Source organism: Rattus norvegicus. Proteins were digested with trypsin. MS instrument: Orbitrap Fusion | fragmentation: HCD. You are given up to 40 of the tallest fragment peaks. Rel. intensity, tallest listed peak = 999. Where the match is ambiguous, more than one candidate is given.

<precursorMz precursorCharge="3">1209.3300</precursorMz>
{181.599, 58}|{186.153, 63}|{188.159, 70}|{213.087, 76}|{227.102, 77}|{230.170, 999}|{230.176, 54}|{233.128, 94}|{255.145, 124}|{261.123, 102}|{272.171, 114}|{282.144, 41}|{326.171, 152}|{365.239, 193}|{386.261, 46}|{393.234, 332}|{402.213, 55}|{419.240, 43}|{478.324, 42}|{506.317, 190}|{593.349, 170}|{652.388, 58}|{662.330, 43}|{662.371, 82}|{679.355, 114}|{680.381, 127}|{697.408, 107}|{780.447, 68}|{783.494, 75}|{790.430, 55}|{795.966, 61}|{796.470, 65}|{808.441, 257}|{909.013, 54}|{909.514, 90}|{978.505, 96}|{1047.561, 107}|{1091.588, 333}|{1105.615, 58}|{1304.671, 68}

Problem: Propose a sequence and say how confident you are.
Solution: [TMT6plex]-YLSSQPSIQK[TMT6plex]PEVFFLPDLPTTPYFPR (0.99)

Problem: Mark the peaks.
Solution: 213.09: internal PD; 227.10: internal PE; 230.17: tag ion; 233.13: internal PY-CO; 255.15: y2-NH3; 261.12: internal PY; 272.17: y2; 326.17: internal PEV; 365.24: a1; 393.23: b1; 402.21: y3-NH3; 419.24: y3; 478.32: a2; 506.32: b2; 593.35: b3; 652.39: a4; 662.33: y5-NH3; 662.37: b4-H2O; 679.36: y5; 680.38: b4; 780.45: a5; 783.49: internal PSIQK[TMT6plex]; 790.43: b5-H2O; 795.97: b10²⁺; 796.47: b10²⁺ M+1; 808.44: b5; 909.01: b12²⁺; 909.51: b12²⁺ M+1; 978.51: y8; 1091.59: y9; 1105.62: b8

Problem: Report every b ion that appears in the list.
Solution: b1, b2, b3, b4, b5, b8, b10 and b12.

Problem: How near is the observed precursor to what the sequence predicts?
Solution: A theoretical m/z of 1209.3285 puts the error at +1.2 ppm.